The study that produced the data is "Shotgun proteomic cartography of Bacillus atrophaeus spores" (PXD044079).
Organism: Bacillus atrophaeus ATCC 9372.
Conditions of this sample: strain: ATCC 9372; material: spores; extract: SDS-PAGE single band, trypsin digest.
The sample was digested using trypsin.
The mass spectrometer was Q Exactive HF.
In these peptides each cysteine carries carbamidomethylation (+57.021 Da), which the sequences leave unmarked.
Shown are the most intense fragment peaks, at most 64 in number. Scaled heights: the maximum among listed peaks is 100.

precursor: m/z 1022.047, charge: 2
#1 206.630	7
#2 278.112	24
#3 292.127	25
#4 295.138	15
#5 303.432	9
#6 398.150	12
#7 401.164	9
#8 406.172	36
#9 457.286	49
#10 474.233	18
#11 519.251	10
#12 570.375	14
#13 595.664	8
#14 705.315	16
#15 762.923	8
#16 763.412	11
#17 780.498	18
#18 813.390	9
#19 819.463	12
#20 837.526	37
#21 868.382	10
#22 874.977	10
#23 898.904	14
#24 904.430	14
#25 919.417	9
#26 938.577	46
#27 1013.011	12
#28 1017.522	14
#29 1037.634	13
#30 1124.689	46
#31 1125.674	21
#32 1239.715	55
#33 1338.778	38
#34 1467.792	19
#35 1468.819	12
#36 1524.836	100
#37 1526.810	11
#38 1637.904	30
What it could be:
  GGYQIGEVDSVTGPLIGRPK (confident, 99%)
Molecular formula: C90H147N25O29
Calculated mass: 2042.0797 Da
Cleavages seen: 13 of 19
Protein: Enoyl-CoA hydratase/3-hydroxyacyl-CoA dehydrogenase (BATR1942_14340, A0ABM5M0Z0)
Residues: 228-247
Observed mass: 2042.079 Da
Order not fixed by the main ion series: G1-Y3, P14-L15, G17-K20
Annotated peaks: 278.112 (b3); 292.127 (int YQ); 401.164 (int GEVD); 406.172 (b4); 457.286 (y4); 519.251 (b5); 570.375 (y5); 705.315 (b7); 762.923 (y15++); 780.498 (y7); 819.463 (y16++); 837.526 (y8); 874.977 (y17-NH3++); 919.417 (b9); 938.577 (y9); 1037.634 (y10); 1124.689 (y11); 1239.715 (y12); 1338.778 (y13); 1467.792 (y14); 1524.836 (y15); 1637.904 (y16)